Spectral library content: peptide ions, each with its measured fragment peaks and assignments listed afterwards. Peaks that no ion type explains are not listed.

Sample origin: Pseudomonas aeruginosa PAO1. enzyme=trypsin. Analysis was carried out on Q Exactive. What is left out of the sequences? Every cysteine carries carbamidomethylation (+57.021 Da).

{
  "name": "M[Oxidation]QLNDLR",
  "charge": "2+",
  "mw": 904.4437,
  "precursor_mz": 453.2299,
  "mz": [158.093, 175.119, 202.083, 212.103, 230.078, 259.075, 271.176, 276.100, 288.203, 325.187, 343.163, 389.187, 403.231, 421.231, 500.243, 517.272, 554.256, 618.259, 630.356, 741.389, 758.409],
  "abundance": [54, 267, 18, 74, 17, 54, 36, 120, 999, 48, 37, 53, 97, 49, 60, 288, 18, 15, 368, 183, 57],
  "label": ["y1-NH3", "y1", "int. ND-CO", "b2-CH4SO", "int. ND", "b2-NH3", "y2-NH3", "b2", "y2", "b3-CH4SO", "int. LND", "b3", "y3", "prec-CH4SO(2+)", "y4-NH3", "y4", "b5-CH4SO", "b5", "y5", "y6-NH3", "y6"]
}
Posterior probability: 99%

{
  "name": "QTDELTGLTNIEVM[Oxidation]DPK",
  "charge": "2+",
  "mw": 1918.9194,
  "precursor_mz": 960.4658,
  "mz": [230.113, 243.135, 244.165, 245.077, 327.129, 328.113, 346.124, 358.157, 456.170, 457.157, 474.181, 506.229, 605.294, 734.335, 897.468, 1062.517, 1168.621, 1232.628, 1269.661, 1333.667],
  "abundance": [113, 72, 999, 539, 245, 92, 66, 90, 306, 326, 115, 228, 245, 146, 99, 408, 377, 407, 230, 517],
  "label": ["b2", "int. EL", "y2", "int. DE", "b3-H2O", "b3-NH3", "int. TDE", "int. DEL", "b4-H2O", "b4-NH3", "b4", "y4", "y5", "y6", "y8-CH4SO", "y9", "y11-CH4SO", "y11", "y12-CH4SO", "y12"]
}
Posterior probability: 99%

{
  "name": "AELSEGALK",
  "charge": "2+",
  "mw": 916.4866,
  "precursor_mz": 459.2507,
  "mz": [173.092, 183.113, 187.071, 199.071, 201.087, 201.123, 215.139, 217.082, 243.134, 258.108, 260.198, 274.103, 331.234, 388.256, 499.290, 517.296, 604.330, 699.403, 717.414, 828.454],
  "abundance": [999, 24, 35, 31, 646, 30, 141, 29, 46, 41, 217, 152, 47, 311, 90, 161, 640, 38, 659, 38],
  "label": ["a2", "int. LS-H2O", "int. EG", "int. SE-H2O", "b2", "int. LS", "int. EL-CO", "int. SE", "int. EL", "int. EGA", "y2", "int. SEG", "y3", "y4", "y5-H2O", "y5", "y6", "y7-H2O", "y7", "y8-H2O"]
}
Posterior probability: 99%